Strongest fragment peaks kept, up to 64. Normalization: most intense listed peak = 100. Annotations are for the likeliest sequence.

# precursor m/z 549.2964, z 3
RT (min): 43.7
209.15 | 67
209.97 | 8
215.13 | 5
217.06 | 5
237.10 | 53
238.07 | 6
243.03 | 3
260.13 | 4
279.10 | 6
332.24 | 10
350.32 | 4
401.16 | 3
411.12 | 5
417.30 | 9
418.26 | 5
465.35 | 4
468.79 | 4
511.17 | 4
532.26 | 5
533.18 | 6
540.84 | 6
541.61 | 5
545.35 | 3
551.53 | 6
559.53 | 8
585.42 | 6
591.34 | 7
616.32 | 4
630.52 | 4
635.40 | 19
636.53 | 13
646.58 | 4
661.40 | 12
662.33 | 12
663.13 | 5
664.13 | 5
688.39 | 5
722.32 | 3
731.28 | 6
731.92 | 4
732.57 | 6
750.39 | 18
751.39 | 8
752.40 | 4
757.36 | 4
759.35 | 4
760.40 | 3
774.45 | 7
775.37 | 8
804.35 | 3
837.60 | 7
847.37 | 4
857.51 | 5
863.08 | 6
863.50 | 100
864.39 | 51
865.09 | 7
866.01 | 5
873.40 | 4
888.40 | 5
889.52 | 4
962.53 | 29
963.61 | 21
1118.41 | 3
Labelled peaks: {"y3+ +NRK": 417.30, "y4+ +D": 532.26, "y5+ +E": 661.40, "y6+ +I": 774.45, "y9++ +TEL": 559.53, "b6+": 630.52, "b7+ +E": 759.35, "b13++": 750.39}
Candidate: GKETLTELIEDNRK
Probability: 99%
Alternatives: nothing close
Chemical formula: C69H120N20O26 | Theoretical neutral mass: 1644.8683 Da | Bonds covered: 8 of 13 | Order not shown by the fragments: G1-L5, N12-R13

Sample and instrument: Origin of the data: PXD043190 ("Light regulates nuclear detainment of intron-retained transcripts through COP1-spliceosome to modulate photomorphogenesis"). Sampled organism(s): Arabidopsis thaliana. Experimental condition: genotype: DCS5 overexpression (YFP tag); treatment: immunoprecipitation bait DCS5 (YFP tag). Proteolytic enzyme: trypsin. Note that the data were acquired on Orbitrap Fusion with HCD fragmentation. Fragment tolerance: 0.5 m/z.